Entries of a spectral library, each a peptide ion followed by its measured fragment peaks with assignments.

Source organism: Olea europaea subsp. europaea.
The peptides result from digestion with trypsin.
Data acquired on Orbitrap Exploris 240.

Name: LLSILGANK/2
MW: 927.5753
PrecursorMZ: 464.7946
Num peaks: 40
120.081 100
129.102 21 y1-H2O
136.076 53
143.082 27
143.118 9
158.092 11
166.086 23
171.113 15
173.129 11
175.119 44
185.165 20
186.088 13
199.180 35 a2
205.097 13
223.107 19
227.175 10 b2
233.166 15
235.108 16
249.159 9
258.109 17
261.157 18 y2
294.183 10
299.173 13
314.210 10 b3
318.182 11
389.213 24 y4
418.237 11
429.245 9
437.218 10
502.299 15 y5
524.252 31
565.301 11
671.310 32
672.322 10
673.416 9
702.412 36 y7
748.396 25
786.342 37
815.493 11 y8
863.422 35
How sure: near certain

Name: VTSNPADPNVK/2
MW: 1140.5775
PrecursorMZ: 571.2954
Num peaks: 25
128.108 14
129.102 9 y1-H2O
157.060 7
173.128 41 a2
183.113 12 b2-H2O
185.058 9
201.123 31 b2
202.081 7 internal SN
212.103 15 internal NP
223.160 6
226.807 7
270.145 14 b3-H2O
273.133 6
284.124 13 internal PAD
311.170 14 internal PNV
370.700 40 y7++
410.696 11
457.277 100 y4
458.275 14
556.815 6
594.288 7 internal PADPNV
643.335 15 y6
740.393 83 y7
854.435 9 y8
941.472 28 y9
How sure: near certain

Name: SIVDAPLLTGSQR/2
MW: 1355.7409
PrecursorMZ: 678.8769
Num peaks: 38
120.081 15
123.988 6
130.086 7
132.042 5
136.076 22
173.128 80 a2
175.117 14 y1
185.164 37 internal IV-CO
187.071 7 internal DA
187.108 6 internal VD-CO
201.123 42 b2
205.119 7
211.144 7 internal PL
213.160 11 internal IV
215.103 10 internal VD
244.166 6
254.150 5
273.107 6
286.140 10 internal VDA
343.161 10
350.132 5
415.219 9 b4
436.254 11 y8++
447.230 10 y4
507.237 7
548.280 21 y5
661.366 15 y6
685.361 9
773.416 8
774.449 11 y7
827.454 10
871.498 100 y8
902.453 9
942.528 26 y9
943.544 8
964.345 6
1057.559 35 y10
1156.644 27 y11
How sure: near certain